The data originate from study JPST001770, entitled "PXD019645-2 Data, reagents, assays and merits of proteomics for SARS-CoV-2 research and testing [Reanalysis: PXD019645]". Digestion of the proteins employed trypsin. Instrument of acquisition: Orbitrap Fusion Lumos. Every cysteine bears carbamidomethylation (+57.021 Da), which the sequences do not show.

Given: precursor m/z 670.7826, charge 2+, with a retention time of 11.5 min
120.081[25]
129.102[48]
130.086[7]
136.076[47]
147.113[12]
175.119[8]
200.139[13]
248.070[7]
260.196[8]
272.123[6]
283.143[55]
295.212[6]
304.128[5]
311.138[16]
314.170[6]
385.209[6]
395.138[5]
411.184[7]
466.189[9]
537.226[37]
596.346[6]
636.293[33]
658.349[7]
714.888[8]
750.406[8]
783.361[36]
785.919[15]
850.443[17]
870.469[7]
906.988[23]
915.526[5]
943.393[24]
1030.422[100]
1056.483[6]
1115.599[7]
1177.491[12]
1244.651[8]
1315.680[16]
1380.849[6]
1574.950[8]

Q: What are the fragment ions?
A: 175.119 y1+ +R; 466.189 y3+ +MC; 537.226 y4+ +A; 636.293 y5+ +V; 783.361 y6+ +F; 943.393 y7+ +C; 1030.422 y8+ +S; 1177.491 y9+ +F; 311.138 b2+ +YF; 283.143 a2+; 248.070 internal-SC; 395.138 internal-FSC; 120.081 imm F; 136.076 imm Y

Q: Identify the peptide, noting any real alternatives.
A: YFSCFVAMCR [0.99]